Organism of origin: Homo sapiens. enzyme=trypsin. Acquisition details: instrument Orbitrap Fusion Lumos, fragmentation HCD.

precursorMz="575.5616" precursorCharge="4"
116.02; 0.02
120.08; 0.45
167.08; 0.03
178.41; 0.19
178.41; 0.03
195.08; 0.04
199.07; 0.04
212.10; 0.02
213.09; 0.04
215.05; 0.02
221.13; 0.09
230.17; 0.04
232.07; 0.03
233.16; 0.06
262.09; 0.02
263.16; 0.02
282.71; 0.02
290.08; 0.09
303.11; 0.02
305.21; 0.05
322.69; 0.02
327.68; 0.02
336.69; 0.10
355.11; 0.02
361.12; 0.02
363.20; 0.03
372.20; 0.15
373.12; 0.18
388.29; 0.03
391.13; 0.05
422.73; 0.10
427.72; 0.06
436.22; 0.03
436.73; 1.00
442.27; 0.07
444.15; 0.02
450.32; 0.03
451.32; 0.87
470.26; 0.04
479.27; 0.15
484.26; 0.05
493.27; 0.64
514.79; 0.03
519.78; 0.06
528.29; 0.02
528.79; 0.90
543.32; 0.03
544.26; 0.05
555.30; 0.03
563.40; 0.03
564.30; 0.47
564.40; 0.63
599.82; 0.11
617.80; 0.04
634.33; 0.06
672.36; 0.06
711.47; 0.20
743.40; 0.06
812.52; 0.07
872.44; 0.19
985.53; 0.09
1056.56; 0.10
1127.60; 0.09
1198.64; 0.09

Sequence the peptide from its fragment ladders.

In neutral form, the 4+ precursor at m/z 575.5616 has a mass of 2298.217 Da.

The y series is read from the C-terminus and starts from water plus a proton (19.018):
y1 451.32: +432.30 = K(+304.21)
y2 564.40: +113.08 = L/I
y3 711.47: +147.07 = F
y4 812.52: +101.05 = T
MH+ minus the last y ion: 1486.70 = residues left unassigned

The b series is read from the N-terminus and starts from a proton (1.007):
b1 442.27: +441.26 = H with the terminal +304.21
b2 543.32: +101.05 = T
b3 672.36: +129.04 = E
b4 743.40: +71.04 = A
b5 872.44: +129.04 = E
b6 985.53: +113.09 = L/I
b7 1056.56: +71.03 = A
b8 1127.60: +71.04 = A
b9 1198.64: +71.04 = A

Between the cleavages of b 1198.64 and y 812.52, by the precursor mass: 289.07 = a gap, perhaps C(+57.02) + E

Result: [TMTpro]-HTEAELAAA[289.07]TFLK[TMTpro], incomplete where a mass is shown. L stands for leucine or isoleucine, which have the same mass.

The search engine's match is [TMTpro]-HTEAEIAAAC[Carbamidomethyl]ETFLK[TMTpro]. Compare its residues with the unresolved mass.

The gap of 289.07 is C[Carbamidomethyl]E, calculated 289.073.
Whole peptide: calculated 2298.218 Da, measured 2298.217.

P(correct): 0.99
Peaks accounted for:
436.73	b5++
528.79	b7++
451.32	y1
493.27	b6++
564.40	y2
564.30	b8++
120.08	imm. F
711.47	y3
872.44	b5
373.12	int. C[Carbamidomethyl]ET-H2O
372.20	b4++
599.82	b9++
1056.56	b7
336.69	b3++
1127.60	b8
985.53	b6
1198.64	b9
290.08	int. C[Carbamidomethyl]E
442.27	b1
812.52	y4
427.72	b5-H2O++
519.78	b7-H2O++
672.36	b3
743.40	b4
484.26	b6-H2O++
391.13	int. C[Carbamidomethyl]ET
305.21	cleaved tag
232.07	int. AC[Carbamidomethyl]
543.32	b2
555.30	b8-H2O++
363.20	b4-H2O++
327.68	b3-H2O++
361.12	int. AC[Carbamidomethyl]E
303.11	int. AAC[Carbamidomethyl]
263.16	b2-H2O++
262.09	int. C[Carbamidomethyl]E-CO
282.71	y2++